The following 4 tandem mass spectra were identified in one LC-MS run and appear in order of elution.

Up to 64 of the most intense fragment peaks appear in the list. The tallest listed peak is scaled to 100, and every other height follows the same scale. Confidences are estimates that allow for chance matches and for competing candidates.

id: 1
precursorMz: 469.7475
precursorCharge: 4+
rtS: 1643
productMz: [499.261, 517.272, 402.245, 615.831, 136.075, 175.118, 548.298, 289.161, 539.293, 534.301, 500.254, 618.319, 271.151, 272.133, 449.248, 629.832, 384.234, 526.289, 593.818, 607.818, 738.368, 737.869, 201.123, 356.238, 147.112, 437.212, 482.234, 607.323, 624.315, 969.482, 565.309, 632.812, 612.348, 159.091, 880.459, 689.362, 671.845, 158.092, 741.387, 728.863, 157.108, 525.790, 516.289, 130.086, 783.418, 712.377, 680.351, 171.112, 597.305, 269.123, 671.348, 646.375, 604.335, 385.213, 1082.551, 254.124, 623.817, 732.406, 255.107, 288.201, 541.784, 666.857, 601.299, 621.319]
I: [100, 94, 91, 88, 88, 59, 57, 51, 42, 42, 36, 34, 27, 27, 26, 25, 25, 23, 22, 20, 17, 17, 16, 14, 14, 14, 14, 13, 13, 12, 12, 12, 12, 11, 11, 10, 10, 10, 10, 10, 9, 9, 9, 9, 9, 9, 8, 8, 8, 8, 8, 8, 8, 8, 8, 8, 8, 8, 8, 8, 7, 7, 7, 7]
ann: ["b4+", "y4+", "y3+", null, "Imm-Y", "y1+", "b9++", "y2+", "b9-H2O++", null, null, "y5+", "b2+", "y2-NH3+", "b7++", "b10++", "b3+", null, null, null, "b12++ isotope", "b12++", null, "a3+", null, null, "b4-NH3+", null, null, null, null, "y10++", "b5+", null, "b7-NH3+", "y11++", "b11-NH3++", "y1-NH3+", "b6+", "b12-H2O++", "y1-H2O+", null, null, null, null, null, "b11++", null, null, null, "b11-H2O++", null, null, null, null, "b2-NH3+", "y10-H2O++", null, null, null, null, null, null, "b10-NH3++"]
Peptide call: RNLDIERPTYTN(deam)LNR - almost certain
Error: +0.5 ppm
Share of listed intensity explained: 66%
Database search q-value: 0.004
Neutral mass: 1874.961 Da

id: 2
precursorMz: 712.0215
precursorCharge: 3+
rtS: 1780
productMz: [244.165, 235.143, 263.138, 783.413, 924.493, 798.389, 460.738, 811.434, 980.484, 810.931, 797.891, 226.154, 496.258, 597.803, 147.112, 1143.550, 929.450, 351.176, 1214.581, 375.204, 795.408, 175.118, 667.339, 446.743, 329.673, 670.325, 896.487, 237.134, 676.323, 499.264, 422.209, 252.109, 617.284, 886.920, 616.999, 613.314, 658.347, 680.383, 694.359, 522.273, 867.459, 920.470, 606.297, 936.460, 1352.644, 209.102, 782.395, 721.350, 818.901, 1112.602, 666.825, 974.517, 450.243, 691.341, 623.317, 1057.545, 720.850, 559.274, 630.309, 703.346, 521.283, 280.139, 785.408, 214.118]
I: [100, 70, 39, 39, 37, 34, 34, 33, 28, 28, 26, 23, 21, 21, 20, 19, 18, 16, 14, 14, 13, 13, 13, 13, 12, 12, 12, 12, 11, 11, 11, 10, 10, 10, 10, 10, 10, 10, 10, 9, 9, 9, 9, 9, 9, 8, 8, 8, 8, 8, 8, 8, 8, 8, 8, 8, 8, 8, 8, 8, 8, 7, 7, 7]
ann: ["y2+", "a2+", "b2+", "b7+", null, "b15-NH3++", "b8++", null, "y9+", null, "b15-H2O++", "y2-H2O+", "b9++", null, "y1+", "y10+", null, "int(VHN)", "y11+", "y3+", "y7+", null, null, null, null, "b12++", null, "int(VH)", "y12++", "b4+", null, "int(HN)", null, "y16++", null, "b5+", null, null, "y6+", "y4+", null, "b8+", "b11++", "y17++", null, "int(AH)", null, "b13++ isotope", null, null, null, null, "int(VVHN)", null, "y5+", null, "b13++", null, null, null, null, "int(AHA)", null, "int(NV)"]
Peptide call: YVVHNVAHAYGQTATFMPK - almost certain
Error: -1.8 ppm
Share of listed intensity explained: 66%
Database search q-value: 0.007
Neutral mass: 2133.043 Da

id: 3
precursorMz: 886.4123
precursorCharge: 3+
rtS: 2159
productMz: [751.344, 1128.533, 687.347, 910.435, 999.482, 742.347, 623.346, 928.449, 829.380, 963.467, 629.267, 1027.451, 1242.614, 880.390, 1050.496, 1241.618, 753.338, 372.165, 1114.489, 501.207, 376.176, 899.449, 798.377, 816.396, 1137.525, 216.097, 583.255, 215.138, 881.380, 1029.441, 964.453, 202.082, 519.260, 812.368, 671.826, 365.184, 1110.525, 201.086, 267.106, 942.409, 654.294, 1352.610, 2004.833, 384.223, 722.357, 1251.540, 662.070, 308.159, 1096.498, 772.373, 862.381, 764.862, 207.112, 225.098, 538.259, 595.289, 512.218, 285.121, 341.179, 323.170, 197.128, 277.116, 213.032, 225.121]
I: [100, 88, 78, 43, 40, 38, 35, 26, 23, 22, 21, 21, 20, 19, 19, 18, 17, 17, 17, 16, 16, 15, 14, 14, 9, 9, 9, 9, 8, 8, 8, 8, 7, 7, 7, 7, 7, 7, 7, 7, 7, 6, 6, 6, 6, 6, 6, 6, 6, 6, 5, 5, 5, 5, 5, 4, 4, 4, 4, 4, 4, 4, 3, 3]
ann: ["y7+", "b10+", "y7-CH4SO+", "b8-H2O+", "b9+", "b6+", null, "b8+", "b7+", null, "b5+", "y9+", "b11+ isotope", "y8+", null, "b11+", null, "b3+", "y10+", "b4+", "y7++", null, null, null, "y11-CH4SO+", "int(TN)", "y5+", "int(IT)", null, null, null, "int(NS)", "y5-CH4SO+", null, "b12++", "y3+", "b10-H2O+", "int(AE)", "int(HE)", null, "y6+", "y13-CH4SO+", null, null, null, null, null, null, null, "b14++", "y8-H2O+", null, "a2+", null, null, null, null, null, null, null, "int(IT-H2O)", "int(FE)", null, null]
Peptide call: AYHEQLSVAEITNSSFEPASMM(ox)AK - highly likely
Error: +0.1 ppm
Share of listed intensity explained: 74%
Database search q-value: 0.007
Neutral mass: 2656.215 Da

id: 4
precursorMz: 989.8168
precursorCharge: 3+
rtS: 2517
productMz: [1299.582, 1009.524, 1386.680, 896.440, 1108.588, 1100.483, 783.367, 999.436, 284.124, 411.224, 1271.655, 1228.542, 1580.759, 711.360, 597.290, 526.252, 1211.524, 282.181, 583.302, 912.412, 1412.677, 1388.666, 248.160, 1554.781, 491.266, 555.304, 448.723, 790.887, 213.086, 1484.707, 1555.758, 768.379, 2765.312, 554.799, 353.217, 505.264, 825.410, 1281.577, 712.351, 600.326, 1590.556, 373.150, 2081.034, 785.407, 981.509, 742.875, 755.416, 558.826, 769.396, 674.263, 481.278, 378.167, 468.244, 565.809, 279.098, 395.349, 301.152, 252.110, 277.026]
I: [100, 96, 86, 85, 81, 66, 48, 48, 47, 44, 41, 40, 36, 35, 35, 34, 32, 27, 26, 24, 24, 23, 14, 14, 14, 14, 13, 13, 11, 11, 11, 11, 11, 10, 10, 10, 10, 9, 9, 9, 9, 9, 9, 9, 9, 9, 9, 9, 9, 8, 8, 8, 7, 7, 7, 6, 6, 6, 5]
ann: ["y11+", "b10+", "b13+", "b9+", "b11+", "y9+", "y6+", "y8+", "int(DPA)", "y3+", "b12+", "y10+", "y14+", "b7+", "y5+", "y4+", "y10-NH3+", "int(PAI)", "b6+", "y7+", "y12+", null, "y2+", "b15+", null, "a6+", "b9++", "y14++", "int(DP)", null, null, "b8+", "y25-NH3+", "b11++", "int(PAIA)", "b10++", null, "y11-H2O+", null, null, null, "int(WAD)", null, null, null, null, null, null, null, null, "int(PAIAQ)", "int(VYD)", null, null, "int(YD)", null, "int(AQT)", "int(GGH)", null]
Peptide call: ALGGHFQGQLVYDPAIAQTSEWADYTK picked at isotope +1 - almost certain
Share of listed intensity explained: 87%
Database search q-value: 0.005
Neutral mass: 2966.429 Da (M+1 peak)

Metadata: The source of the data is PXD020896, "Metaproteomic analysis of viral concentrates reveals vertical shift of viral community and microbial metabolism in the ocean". The digestion used trypsin. Acquisition details: instrument Q Exactive, fragmentation HCD.